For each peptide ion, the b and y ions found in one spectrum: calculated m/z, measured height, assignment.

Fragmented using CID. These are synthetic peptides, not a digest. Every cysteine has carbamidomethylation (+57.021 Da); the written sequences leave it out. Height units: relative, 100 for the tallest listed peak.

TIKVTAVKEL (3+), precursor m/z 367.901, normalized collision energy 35
1. ion 444.282: 100 "y8++"
2. ion 488.308: 50 "y4+"
3. ion 389.239: 27 "y3+"
4. ion 500.824: 23 "y9++"
5. ion 559.345: 23 "y5+"
6. ion 244.658: 22 "y4++"
7. ion 307.697: 21 "b6++"
8. ion 215.139: 20 "b2+"
9. ion 272.179: 16 "b5++"
10. ion 485.800: 15 "b9++"
11. ion 614.387: 13 "b6+"
12. ion 280.176: 11 "y5++"
13. ion 543.350: 9 "b5+"
14. ion 330.700: 7 "y6++"
15. ion 343.234: 7 "b3+"
16. ion 442.302: 7 "b4+"
17. ion 357.231: 5 "b7++"
18. ion 132.102: 4 "y1+"
19. ion 421.279: 4 "b8++"
20. ion 221.655: 2 "b4++"
21. ion 660.393: 2 "y6+"
22. ion 261.145: 1 "y2+"
23. ion 713.456: 1 "b7+"
24. ion 759.461: 1 "y7+"

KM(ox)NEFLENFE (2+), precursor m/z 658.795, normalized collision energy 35
1. ion 585.268: 100 "b9++"
2. ion 779.376: 46 "b6+"
3. ion 908.418: 40 "b7+"
4. ion 1022.461: 31 "b8+"
5. ion 511.734: 25 "b8++"
6. ion 1169.530: 19 "b9+"
7. ion 538.214: 18 "y4+"
8. ion 295.129: 17 "y2+"
9. ion 519.223: 16 "b4+"
10. ion 409.172: 13 "y3+"
11. ion 798.367: 12 "y6+"
12. ion 1041.452: 12 "y8+"
13. ion 666.292: 10 "b5+"
14. ion 927.409: 8 "y7+"
15. ion 454.713: 6 "b7++"
16. ion 651.298: 6 "y5+"
17. ion 276.138: 5 "b2+"
18. ion 390.181: 4 "b3+"
19. ion 1188.488: 3 "y9+"

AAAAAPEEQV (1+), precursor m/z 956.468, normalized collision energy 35
1. ion 601.283: 100 "y5+"
2. ion 839.389: 39 "b9+"
3. ion 672.320: 20 "y6+"
4. ion 711.331: 15 "b8+"
5. ion 356.193: 8 "b5+"
6. ion 814.394: 8 "y8+"
7. ion 743.357: 6 "y7+"
8. ion 582.288: 2 "b7+"
9. ion 885.431: 2 "y9+"

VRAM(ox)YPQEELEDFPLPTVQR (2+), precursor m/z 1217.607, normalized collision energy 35
1. ion 957.552: 100 "y8+"
2. ion 1477.663: 47 "b12+"
3. ion 810.483: 6 "y7+"
4. ion 1072.579: 6 "y9+"
5. ion 1314.705: 6 "y11+"
6. ion 991.467: 3 "b8+"
7. ion 1362.636: 3 "b11+"
8. ion 1443.748: 3 "y12+"

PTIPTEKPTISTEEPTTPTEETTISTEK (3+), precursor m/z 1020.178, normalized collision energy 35
1. ion 1235.600: 100 "y11+"
2. ion 767.430: 56 "b7+"
3. ion 1374.172: 55 "y25++"
4. ion 1524.779: 46 "b14+"
5. ion 1534.748: 46 "y14+"
6. ion 762.893: 28 "b14++"
7. ion 912.467: 22 "b17++"
8. ion 1336.648: 15 "y12+"
9. ion 464.235: 12 "y4+"
10. ion 1298.150: 12 "b24++"
11. ion 618.304: 11 "y11++"
12. ion 1078.614: 11 "b10+"
13. ion 1395.737: 9 "b13+"
14. ion 832.399: 8 "y15++"
15. ion 908.457: 8 "y8+"
16. ion 668.828: 7 "y12++"
17. ion 639.335: 6 "b6+"
18. ion 779.415: 6 "y7+"
19. ion 1146.552: 6 "y21++"
20. ion 1437.696: 6 "y13+"
21. ion 811.420: 5 "b15++"
22. ion 1266.694: 5 "b12+"
23. ion 1430.714: 5 "y26++"
24. ion 1663.791: 5 "y15+"
25. ion 678.367: 4 "y6+"
26. ion 698.372: 4 "b13++"
27. ion 947.444: 4 "y17++"
28. ion 1037.500: 4 "y9+"
29. ion 1138.547: 4 "y10+"
30. ion 1165.646: 4 "b11+"
31. ion 569.777: 3 "y10++"
32. ion 577.319: 3 "y5+"
33. ion 861.943: 3 "b16++"
34. ion 1076.039: 3 "b20++"
35. ion 1140.560: 3 "b21++"
36. ion 1191.084: 3 "b22++"
37. ion 1210.600: 3 "y22++"
38. ion 1823.927: 3 "b17+"
39. ion 312.192: 2 "b3+"
40. ion 377.203: 2 "y3+"
41. ion 896.920: 2 "y16++"
42. ion 960.994: 2 "b18++"
43. ion 965.530: 2 "b9+"
44. ion 990.960: 2 "y18++"
45. ion 1241.608: 2 "b23++"
46. ion 1325.645: 2 "y24++"
47. ion 1011.518: 1 "b19++"
48. ion 1341.666: 1 "b25++"
49. ion 1481.237: 1 "y27++"
50. ion 1722.880: 1 "b16+"

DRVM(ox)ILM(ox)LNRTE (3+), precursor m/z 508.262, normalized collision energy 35
1. ion 688.363: 100 "b11++"
2. ion 632.336: 96 "y5+"
3. ion 446.225: 82 "b7++"
4. ion 779.372: 75 "y6+"
5. ion 631.323: 71 "b5+"
6. ion 372.707: 61 "b6++"
7. ion 446.731: 61 "y7++"
8. ion 637.839: 54 "b10++"
9. ion 519.252: 39 "y4+"
10. ion 390.189: 36 "y6++"
11. ion 316.672: 21 "y5++"
12. ion 744.407: 21 "b6+"
13. ion 518.239: 14 "b4+"
14. ion 559.788: 14 "b9++"
15. ion 891.443: 14 "b7+"
16. ion 405.209: 11 "y3+"
17. ion 892.456: 11 "y7+"
18. ion 249.108: 7 "y2+"

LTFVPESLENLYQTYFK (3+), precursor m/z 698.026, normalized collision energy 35
1. ion 686.351: 100 "y5+"
2. ion 816.401: 51 "y13++"
3. ion 939.470: 49 "y15++"
4. ion 461.276: 28 "b4+"
5. ion 849.414: 25 "y6+"
6. ion 865.935: 9 "y14++"
7. ion 215.139: 6 "b2+"
8. ion 294.181: 6 "y2+"
9. ion 659.838: 6 "y10++"
10. ion 687.371: 6 "b6+"
11. ion 989.993: 6 "y16++"
12. ion 1130.573: 6 "b10+"
13. ion 538.774: 4 "y8++"
14. ion 558.329: 4 "b5+"
15. ion 603.295: 4 "y9++"
16. ion 774.403: 3 "b7+"
17. ion 1016.530: 3 "b9+"
18. ion 362.207: 1 "b3+"
19. ion 887.487: 1 "b8+"
20. ion 962.498: 1 "y7+"
21. ion 1205.584: 1 "y9+"
22. ion 1243.657: 1 "b11+"

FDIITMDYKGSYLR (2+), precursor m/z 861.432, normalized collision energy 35
1. ion 1233.593: 100 "y10+"
2. ion 730.384: 92 "y12++"
3. ion 886.478: 65 "y7+"
4. ion 1001.505: 64 "y8+"
5. ion 595.320: 59 "y5+"
6. ion 1132.546: 57 "y9+"
7. ion 673.842: 42 "y11++"
8. ion 617.300: 34 "y10++"
9. ion 723.415: 28 "y6+"
10. ion 376.187: 19 "b3+"
11. ion 1346.677: 17 "y11+"
12. ion 590.318: 12 "b5+"
13. ion 721.359: 12 "b6+"
14. ion 836.386: 9 "b7+"
15. ion 538.298: 8 "y4+"
16. ion 787.898: 7 "y13++"
17. ion 451.266: 5 "y3+"
18. ion 489.271: 5 "b4+"
19. ion 999.449: 5 "b8+"
20. ion 443.743: 4 "y7++"
21. ion 566.776: 4 "y9++"
22. ion 263.103: 3 "b2+"
23. ion 1184.566: 3 "b10+"
24. ion 1271.598: 3 "b11+"
25. ion 1547.745: 3 "b13+"
26. ion 1127.544: 2 "b9+"
27. ion 1434.661: 2 "b12+"
28. ion 774.376: 1 "b13++"